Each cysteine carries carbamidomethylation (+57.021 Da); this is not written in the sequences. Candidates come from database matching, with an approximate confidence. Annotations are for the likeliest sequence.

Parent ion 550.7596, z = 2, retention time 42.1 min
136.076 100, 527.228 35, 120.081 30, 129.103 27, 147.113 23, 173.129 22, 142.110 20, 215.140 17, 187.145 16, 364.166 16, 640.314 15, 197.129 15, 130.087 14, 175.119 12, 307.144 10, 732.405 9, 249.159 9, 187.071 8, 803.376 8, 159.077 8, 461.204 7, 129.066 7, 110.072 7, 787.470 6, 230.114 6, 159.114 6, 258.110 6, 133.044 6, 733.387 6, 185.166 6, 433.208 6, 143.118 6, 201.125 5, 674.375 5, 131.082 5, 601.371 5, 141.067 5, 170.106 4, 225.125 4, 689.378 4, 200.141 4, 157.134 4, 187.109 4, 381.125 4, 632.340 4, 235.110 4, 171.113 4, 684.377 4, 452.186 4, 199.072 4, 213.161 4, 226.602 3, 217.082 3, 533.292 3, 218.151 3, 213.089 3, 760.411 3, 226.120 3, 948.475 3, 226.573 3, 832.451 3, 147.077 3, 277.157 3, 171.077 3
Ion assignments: {"y1 +K": 147.11, "y2 +C": 307.14, "y3 +G": 364.17, "y4 +Y": 527.23, "y5 +I": 640.31, "y6 +Y": 803.38, "b2 +[-17.0265]-QS": 199.07, "b4 +VY": 461.20, "y1-H2O": 129.10, "y1-NH3": 130.09, "a2": 171.08, "a4": 433.21, "int YGC": 381.13, "immonium C(cam)": 133.04, "immonium Y": 136.08}
Best hit: [-17.0265]-QSVYIYGCK [0.99]
Modifications: cyclisation to pyroglutamate on the N-terminus
Formula: C50H73N11O15S
Monoisotopic mass: 1099.5008 Da
Bond coverage: 7 of 8
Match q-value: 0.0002
Measured neutral mass: 1099.505 Da

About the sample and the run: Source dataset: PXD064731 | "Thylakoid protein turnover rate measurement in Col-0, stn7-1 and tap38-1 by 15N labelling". Organism of origin: Arabidopsis thaliana. For digestion, trypsin was used. The fragmentation method was HCD, and the measurements were made on Orbitrap Exploris 240.